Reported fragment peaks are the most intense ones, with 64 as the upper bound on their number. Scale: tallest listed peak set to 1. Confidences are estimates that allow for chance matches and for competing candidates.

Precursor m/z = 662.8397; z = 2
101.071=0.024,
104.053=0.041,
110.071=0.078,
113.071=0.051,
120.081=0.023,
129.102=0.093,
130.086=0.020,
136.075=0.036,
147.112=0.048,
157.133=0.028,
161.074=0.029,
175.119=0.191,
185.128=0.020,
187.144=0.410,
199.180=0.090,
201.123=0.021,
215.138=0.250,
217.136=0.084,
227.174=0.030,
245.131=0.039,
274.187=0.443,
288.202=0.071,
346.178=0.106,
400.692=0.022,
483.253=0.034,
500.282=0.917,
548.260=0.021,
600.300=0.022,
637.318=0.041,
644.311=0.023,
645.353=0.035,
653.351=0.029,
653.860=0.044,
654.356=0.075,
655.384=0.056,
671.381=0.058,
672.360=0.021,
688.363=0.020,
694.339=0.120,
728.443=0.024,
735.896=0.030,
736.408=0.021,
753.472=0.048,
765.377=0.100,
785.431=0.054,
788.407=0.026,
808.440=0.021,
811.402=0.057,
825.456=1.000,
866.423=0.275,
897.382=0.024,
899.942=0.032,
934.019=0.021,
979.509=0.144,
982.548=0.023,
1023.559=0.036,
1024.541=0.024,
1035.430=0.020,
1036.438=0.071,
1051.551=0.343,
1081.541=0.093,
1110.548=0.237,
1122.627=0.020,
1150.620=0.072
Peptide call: TIMITAGPTYEK
Estimated confidence: 90%
Modified residues: none
Molecular formula: C59H97N13O19S
Intensity explained: 29%
Bond coverage: 7 of 11
Protein match: Coenzyme A biosynthesis bifunctional protein CoaBC (coaBC, A0A6N2VYR2)
Neutral mass: 1323.665 Da
Residues the ladder does not order: T1-I2, P8-E11
Identified fragments: 104.053 M immonium, 129.102 y1-H2O, 130.086 y1-NH3, 136.075 Y immonium, 147.112 y1, 187.144 a2, 215.138 b2, 346.178 b3, 637.318 y5, 688.363 b7, 694.339 y6, 765.377 y7, 866.423 y8, 979.509 y9, 1110.548 y10

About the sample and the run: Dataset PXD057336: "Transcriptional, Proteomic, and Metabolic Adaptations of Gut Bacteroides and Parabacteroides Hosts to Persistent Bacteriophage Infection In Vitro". Digestion protease: trypsin. Mass spectrometer: Orbitrap Exploris 480. Fragmentation method: HCD.